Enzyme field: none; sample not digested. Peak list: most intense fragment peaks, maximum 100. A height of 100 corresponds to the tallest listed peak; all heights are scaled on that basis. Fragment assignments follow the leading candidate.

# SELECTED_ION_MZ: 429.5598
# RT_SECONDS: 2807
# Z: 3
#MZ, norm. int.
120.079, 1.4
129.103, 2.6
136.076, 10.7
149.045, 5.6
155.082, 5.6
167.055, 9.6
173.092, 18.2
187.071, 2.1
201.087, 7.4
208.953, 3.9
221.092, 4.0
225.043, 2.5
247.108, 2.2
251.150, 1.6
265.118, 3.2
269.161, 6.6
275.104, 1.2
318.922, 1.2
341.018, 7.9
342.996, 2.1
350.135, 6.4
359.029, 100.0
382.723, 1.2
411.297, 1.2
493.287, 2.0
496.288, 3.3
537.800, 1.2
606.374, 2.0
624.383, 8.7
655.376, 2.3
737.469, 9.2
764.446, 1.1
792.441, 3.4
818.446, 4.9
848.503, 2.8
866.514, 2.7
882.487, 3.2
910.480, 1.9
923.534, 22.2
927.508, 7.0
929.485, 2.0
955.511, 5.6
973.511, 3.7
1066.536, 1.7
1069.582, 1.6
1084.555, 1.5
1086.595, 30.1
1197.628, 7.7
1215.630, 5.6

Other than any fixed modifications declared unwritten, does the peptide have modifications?
Nope.

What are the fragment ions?
269.161 = y2 +HL | 496.288 = y4 +NI | 624.383 = y5 +K | 737.469 = y6 +I | 866.514 = y7 +E | 923.534 = y8 +G | 1086.595 = y9 +Y | 1215.630 = y10 +E | 201.087 = b2 +AE | 251.150 = y2-18 | 848.503 = y7-18 | 1197.628 = y10-18 | 173.092 = a2 | 350.135 = int EYG | 493.287 = int KNIH | 136.076 = immonium Y

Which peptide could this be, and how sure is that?
  AEYGEIKNIHL (confident)

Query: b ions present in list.
b2.